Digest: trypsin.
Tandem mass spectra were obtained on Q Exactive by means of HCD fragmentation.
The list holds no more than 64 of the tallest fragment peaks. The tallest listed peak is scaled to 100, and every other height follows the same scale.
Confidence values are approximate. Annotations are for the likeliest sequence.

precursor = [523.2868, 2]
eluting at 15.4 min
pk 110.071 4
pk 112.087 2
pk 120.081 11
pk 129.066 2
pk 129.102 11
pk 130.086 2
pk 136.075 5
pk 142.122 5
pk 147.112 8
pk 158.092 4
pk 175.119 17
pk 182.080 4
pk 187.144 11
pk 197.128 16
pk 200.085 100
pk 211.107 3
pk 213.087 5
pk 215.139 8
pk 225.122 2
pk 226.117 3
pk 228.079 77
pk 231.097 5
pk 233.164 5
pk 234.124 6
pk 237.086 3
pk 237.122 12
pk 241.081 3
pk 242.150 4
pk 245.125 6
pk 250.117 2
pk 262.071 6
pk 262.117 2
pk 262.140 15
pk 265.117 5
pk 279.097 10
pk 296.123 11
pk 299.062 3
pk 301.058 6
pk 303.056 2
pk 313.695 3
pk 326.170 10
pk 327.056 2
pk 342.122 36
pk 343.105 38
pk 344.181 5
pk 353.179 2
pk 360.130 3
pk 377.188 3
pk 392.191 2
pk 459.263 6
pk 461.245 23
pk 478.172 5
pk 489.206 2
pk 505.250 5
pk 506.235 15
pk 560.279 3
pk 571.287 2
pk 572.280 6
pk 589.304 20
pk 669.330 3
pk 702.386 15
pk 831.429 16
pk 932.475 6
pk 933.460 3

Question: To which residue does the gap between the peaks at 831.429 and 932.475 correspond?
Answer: The step is 101.046; threonine (T) has residue mass 101.048 and matches it.

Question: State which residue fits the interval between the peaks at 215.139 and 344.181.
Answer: gap=129.042; residue=glutamate (E); residue mass=129.043

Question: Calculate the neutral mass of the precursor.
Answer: 1044.559 Da; that is (m/z − 1.00728) times 2.

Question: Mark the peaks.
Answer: immonium R-NH3 (112.087) | y1-NH3 (158.092) | y1 (175.119) | a2 (187.144) | b2-H2O (197.128) | b2 (215.139) | b3-H2O (326.170) | b3 (344.181) | y5 (461.245) | y6-H2O (571.287) | y6-NH3 (572.280) | y6 (589.304) | y7 (702.386) | y8 (831.429) | y9 (932.475)

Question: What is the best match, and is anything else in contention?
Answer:
- LTELQGGATR (prob. 99%)

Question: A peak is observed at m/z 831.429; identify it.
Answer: Assignment for m/z 831.429: y8, i.e. the last 8 residues (ELQGGATR), charge 1+.

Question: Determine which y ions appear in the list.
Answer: y1, y5, y6, y7, y8 and y9.

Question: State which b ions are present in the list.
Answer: b2 and b3.

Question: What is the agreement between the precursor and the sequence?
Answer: Theoretical m/z = 523.2855, thus error = +2.6 ppm.